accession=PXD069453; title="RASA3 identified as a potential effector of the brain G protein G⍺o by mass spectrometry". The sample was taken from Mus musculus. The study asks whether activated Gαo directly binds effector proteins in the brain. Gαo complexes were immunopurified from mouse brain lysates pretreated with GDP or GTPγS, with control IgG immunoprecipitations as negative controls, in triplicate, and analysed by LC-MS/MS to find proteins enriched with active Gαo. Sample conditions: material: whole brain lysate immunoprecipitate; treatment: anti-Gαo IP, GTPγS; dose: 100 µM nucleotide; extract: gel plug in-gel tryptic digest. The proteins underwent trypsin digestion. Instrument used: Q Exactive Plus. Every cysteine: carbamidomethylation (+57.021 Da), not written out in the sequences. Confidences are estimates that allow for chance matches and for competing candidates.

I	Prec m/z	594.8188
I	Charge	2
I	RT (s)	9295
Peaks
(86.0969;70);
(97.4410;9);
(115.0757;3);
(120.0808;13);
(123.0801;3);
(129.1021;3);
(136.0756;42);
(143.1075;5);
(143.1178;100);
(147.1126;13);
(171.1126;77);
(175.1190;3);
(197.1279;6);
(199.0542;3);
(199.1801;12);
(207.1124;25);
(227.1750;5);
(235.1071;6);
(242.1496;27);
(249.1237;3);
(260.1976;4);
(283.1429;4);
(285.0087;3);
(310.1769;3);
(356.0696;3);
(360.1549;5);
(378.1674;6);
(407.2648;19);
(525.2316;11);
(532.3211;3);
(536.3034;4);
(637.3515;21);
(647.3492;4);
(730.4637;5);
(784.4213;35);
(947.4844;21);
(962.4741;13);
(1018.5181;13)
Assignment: GLAYFTEFLK
Assignment confidence: firm
Calculated mass: 1187.6227 Da
Precursor mass error: +0.3 ppm
Backbone bonds with an ion: 8 of 9
Order not fixed by the main ion series: G1-L2
Peak labels: 147.11 (y1), 260.20 (y2), 407.26 (y3), 536.30 (y4), 637.35 (y5), 784.42 (y6), 947.48 (y7), 1018.52 (y8), 171.11 (b2), 242.15 (b3), 129.10 (y1-18), 310.18 (y5-18(2+)), 143.12 (a2), 207.11 (internal AY-28), 235.11 (internal AY), 249.12 (internal FT), 360.15 (internal FTE-18), 378.17 (internal FTE), 525.23 (internal FTEF), 86.10 (Imm-L/I), 120.08 (Imm-F), 136.08 (Imm-Y)